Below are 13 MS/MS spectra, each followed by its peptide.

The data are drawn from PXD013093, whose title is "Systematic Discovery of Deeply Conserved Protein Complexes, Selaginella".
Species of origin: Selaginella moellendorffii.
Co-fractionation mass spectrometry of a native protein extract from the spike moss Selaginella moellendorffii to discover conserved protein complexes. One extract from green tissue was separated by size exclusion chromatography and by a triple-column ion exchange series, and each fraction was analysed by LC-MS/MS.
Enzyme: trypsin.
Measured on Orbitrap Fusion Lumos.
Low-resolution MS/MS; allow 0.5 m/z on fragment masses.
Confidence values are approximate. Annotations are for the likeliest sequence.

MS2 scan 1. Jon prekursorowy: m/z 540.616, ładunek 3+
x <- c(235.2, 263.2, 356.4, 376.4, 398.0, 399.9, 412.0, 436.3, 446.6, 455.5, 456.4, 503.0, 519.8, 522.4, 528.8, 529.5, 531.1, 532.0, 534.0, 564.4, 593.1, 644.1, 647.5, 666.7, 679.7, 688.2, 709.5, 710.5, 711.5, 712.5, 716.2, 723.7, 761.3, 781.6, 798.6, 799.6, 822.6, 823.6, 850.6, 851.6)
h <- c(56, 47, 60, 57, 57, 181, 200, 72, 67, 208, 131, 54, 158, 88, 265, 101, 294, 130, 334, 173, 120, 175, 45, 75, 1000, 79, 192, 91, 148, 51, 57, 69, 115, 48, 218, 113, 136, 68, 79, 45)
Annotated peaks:
m/z 436.3: y3
m/z 564.4: y4
m/z 711.5: y5
m/z 356.4: y5^2
m/z 798.6: y6
m/z 399.9: y6^2
m/z 761.3: y13^2
m/z 709.5: b7
m/z 822.6: b8
m/z 412.0: b8^2
m/z 455.5: b9^2
m/z 528.8: b10^2
m/z 593.1: b11^2
m/z 666.7: b12^2
m/z 723.7: b13^2
m/z 522.4: b5-17
m/z 446.6: b9-18^2
m/z 710.5: b7 iso1
m/z 712.5: y5 iso1
m/z 799.6: y6 iso1
m/z 823.6: b8 iso1
Putative peptide: VDRPAGIISFQM(+15.99)NR 99%
Explained intensity: 48%

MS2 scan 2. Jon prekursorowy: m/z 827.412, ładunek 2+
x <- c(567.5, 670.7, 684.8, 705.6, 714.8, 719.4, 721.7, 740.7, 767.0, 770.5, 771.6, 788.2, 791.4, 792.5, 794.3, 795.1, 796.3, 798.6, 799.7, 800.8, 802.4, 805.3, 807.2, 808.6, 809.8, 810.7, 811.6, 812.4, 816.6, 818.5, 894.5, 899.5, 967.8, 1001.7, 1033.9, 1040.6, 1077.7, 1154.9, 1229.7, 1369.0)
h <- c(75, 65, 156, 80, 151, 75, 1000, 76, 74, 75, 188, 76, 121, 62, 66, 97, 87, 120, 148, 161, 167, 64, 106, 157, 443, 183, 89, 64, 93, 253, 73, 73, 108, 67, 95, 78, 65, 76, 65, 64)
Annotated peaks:
m/z 809.8: y6
m/z 714.8: y12^2
m/z 791.4: y6-18
m/z 818.5: p-18^2
m/z 792.5: y6-18 iso1
m/z 810.7: y6 iso1
Putative peptide: LLATTDTENEMFIR 90%
Explained intensity: 23%

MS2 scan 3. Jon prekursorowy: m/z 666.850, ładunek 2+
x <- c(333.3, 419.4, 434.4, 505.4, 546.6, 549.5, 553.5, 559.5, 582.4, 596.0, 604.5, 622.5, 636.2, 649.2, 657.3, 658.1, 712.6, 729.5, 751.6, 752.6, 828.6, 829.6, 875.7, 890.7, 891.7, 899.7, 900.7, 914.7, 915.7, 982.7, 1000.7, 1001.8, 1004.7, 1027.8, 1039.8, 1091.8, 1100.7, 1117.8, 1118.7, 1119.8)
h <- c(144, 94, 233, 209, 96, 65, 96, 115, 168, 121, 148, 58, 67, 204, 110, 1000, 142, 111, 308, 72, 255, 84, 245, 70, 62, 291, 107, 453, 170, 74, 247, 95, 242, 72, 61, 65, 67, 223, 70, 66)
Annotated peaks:
m/z 333.3: y3
m/z 434.4: y4
m/z 505.4: y5
m/z 604.5: y6
m/z 751.6: y7
m/z 914.7: y8
m/z 1027.8: y9
m/z 596.0: y10^2
m/z 419.4: b4
m/z 582.4: b5
m/z 729.5: b6
m/z 828.6: b7
m/z 899.7: b8
m/z 1000.7: b9
m/z 622.5: y11-18^2
m/z 982.7: b9-18
m/z 1039.8: b10-18
m/z 658.1: p-18^2
m/z 752.6: y7 iso1
m/z 829.6: b7 iso1
m/z 900.7: b8 iso1
m/z 915.7: y8 iso1
m/z 1001.8: b9 iso1
Putative peptide: AAYIYFVATGTR 99%
Explained intensity: 70%

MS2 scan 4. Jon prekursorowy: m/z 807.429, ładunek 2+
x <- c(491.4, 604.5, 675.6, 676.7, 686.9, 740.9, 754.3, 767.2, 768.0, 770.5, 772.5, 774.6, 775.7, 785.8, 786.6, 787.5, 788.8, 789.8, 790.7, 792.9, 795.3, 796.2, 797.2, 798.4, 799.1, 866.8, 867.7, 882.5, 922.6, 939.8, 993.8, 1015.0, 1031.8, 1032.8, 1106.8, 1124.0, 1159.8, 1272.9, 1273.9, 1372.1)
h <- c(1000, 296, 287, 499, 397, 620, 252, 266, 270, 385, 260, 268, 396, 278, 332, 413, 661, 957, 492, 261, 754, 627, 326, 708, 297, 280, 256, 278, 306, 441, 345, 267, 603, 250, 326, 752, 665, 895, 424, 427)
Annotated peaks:
m/z 491.4: y4
m/z 604.5: y5
m/z 675.6: y6
m/z 788.8: y7
m/z 1031.8: y9
m/z 1159.8: y10
m/z 1272.9: y11
m/z 1372.1: y12
m/z 939.8: b8
m/z 1124.0: b10
m/z 798.4: p-18^2
m/z 1032.8: y9 iso1
m/z 1273.9: y11 iso1
Putative peptide: NQVLQENLAISQEK 99%
Explained intensity: 42%

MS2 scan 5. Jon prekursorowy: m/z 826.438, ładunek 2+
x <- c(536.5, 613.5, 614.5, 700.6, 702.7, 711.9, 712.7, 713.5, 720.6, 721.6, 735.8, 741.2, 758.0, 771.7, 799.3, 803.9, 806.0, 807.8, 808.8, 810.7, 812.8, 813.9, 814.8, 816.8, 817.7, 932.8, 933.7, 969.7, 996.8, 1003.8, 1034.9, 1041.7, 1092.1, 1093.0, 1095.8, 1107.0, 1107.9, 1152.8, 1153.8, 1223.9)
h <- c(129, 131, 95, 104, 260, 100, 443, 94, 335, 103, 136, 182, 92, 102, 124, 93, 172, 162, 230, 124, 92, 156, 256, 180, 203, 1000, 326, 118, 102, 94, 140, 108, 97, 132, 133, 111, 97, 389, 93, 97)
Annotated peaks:
m/z 932.8: y9
m/z 1095.8: y10
m/z 1152.8: y11
m/z 1223.9: y12
m/z 720.6: b7
m/z 721.6: b7 iso1
m/z 933.7: y9 iso1
m/z 1153.8: y11 iso1
Putative peptide: LSDLAGYPGNVYAALK 90%
Explained intensity: 35%; Organism: Selaginella moellendorffii

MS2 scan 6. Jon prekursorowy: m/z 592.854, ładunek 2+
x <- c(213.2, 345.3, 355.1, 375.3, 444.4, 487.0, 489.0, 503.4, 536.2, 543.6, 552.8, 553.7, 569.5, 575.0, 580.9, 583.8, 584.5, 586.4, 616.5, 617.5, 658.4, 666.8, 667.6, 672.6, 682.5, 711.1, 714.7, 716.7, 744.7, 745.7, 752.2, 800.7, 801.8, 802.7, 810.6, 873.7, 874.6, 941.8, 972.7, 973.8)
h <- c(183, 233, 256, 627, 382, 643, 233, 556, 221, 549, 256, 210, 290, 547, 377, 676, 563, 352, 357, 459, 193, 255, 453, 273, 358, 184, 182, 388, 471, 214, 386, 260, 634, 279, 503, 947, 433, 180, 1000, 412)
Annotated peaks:
m/z 375.3: y3
m/z 503.4: y4
m/z 616.5: y5
m/z 744.7: y6
m/z 873.7: y7
m/z 972.7: y8
m/z 487.0: y8^2
m/z 543.6: y9^2
m/z 213.2: b2
m/z 569.5: b5
m/z 682.5: b6
m/z 810.6: b7
m/z 583.8: p-18^2
m/z 745.7: y6 iso1
m/z 874.6: y7 iso1
m/z 973.8: y8 iso1
Putative peptide: VLVEQLQSLR 99%
Explained intensity: 51%

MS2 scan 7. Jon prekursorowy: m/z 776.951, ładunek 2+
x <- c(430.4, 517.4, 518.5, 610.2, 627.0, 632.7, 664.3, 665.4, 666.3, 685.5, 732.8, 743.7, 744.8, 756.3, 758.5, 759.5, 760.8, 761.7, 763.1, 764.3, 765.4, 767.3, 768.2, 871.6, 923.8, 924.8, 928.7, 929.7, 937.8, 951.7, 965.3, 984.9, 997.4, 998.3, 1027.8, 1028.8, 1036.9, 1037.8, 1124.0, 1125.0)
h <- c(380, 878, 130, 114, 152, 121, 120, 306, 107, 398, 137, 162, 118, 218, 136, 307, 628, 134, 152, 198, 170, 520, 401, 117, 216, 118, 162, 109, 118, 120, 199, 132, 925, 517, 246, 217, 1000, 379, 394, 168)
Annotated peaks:
m/z 430.4: y4
m/z 517.4: y5
m/z 743.7: y7
m/z 871.6: y8
m/z 984.9: y9
m/z 923.8: b9
m/z 1036.9: b10
m/z 1124.0: b11
m/z 518.5: y5 iso1
m/z 924.8: b9 iso1
m/z 1037.8: b10 iso1
m/z 1125.0: b11 iso1
Putative peptide: VVAAEVLQLLSPGEK 90%
Explained intensity: 37%

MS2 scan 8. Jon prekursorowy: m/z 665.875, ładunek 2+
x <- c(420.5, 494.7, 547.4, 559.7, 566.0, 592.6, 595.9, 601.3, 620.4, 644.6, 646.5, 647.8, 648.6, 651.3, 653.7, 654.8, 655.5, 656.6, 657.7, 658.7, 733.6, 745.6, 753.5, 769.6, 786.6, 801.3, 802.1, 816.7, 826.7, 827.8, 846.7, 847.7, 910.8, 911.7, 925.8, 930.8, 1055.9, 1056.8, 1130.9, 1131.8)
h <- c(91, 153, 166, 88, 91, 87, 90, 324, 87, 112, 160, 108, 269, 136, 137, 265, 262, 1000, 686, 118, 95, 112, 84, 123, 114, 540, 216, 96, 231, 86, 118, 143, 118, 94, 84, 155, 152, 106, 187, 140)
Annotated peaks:
m/z 620.4: y5
m/z 733.6: y6
m/z 846.7: y7
m/z 1130.9: y11
m/z 566.0: y11^2
m/z 1055.9: b11
m/z 656.6: p-18^2
m/z 1056.8: b11 iso1
m/z 1131.8: y11 iso1
Putative peptide: TVGAGVILNVMKE 98%
Explained intensity: 27%

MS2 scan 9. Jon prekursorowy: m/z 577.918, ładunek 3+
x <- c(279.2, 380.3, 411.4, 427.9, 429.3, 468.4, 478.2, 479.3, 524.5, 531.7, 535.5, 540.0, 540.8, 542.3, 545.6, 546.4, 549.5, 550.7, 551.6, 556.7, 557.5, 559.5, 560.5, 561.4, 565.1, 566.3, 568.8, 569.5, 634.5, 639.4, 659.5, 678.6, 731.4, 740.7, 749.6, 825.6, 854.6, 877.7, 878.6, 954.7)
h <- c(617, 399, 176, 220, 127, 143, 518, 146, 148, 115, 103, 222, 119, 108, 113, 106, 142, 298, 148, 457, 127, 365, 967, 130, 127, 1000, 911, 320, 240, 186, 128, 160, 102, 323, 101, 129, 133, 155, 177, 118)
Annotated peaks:
m/z 411.4: y3
m/z 524.5: y4
m/z 639.4: y5
m/z 854.6: y7
m/z 427.9: y7^2
m/z 740.7: y12^2
m/z 540.0: y13^3
m/z 731.4: b6
m/z 878.6: b7
m/z 749.6: y6-18
Putative peptide: DHDM(+15.99)ESFSQDIVHR 90%
Explained intensity: 17%; Organism: Selaginella moellendorffii

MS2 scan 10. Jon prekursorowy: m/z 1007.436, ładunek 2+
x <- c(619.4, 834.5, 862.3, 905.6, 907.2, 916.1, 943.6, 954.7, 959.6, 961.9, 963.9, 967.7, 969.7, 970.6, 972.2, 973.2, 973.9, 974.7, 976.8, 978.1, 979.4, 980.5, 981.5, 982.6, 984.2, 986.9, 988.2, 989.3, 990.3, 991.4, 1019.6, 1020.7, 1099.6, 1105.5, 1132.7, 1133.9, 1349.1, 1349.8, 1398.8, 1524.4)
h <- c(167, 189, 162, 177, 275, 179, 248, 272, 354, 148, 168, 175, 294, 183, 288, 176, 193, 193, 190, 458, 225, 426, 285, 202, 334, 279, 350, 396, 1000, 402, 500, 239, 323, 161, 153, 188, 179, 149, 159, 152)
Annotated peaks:
m/z 619.4: y5
m/z 834.5: y7
m/z 905.6: y8
m/z 1019.6: y9
m/z 1132.7: y10
m/z 963.9: y18^2
m/z 1020.7: y9 iso1
Putative peptide: SSDTTSSSEINANTNTNDR 90%
Explained intensity: 15%; Organism: Selaginella moellendorffii

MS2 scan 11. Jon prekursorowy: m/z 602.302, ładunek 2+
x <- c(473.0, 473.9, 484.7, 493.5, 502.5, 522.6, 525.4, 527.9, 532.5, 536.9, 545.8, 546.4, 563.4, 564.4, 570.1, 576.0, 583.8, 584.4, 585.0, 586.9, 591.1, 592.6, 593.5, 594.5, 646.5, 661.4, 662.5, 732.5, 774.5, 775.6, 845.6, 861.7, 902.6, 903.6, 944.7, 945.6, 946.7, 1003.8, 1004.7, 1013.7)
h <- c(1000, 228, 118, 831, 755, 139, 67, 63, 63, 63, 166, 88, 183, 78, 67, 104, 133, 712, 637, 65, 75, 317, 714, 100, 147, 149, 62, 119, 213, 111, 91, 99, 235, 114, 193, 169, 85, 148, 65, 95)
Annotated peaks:
m/z 532.5: y4
m/z 646.5: y5
m/z 774.5: y6
m/z 845.6: y7
m/z 902.6: y8
m/z 1003.8: y9
m/z 502.5: y9^2
m/z 545.8: y10^2
m/z 536.9: y10-18^2
m/z 593.5: p-18^2
m/z 775.6: y6 iso1
m/z 903.6: y8 iso1
m/z 1004.7: y9 iso1
Putative peptide: ISTGAQNDLER 99%
Explained intensity: 33%

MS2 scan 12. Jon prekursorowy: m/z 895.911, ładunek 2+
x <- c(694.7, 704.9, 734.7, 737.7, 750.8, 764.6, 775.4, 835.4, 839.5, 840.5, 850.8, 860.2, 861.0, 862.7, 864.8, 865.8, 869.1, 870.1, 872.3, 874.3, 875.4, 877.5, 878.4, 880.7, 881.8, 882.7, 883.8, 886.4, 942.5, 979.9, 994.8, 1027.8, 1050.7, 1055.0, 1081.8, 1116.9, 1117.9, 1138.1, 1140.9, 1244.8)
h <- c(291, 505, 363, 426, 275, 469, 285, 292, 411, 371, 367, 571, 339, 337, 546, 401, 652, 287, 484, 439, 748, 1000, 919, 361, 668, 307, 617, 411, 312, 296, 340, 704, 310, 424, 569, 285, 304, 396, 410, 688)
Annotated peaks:
m/z 881.8: y7
m/z 994.8: y8
m/z 1081.8: y9
m/z 1244.8: y10
m/z 882.7: y7 iso1
Putative peptide: NLDGFYSLEEDM(+15.99)LTK 90%
Explained intensity: 14%

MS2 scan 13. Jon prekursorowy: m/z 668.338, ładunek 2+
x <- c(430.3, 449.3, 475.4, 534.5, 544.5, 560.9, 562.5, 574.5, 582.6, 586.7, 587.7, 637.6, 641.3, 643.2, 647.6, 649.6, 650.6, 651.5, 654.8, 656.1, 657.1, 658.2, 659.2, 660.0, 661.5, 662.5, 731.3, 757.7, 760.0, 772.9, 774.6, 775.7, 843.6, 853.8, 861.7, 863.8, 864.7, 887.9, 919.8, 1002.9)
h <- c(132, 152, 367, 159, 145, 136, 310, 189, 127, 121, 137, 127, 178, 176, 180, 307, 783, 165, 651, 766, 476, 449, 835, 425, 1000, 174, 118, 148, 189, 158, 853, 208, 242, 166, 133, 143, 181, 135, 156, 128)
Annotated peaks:
m/z 475.4: y3
m/z 574.5: y4
m/z 661.5: y5
m/z 774.6: y6
m/z 449.3: b4
m/z 562.5: b5
m/z 861.7: b8
m/z 544.5: b5-18
m/z 843.6: b8-18
m/z 659.2: p-18^2
m/z 662.5: y5 iso1
m/z 775.7: y6 iso1
Putative peptide: FGEDILSVWNR 99%
Explained intensity: 40%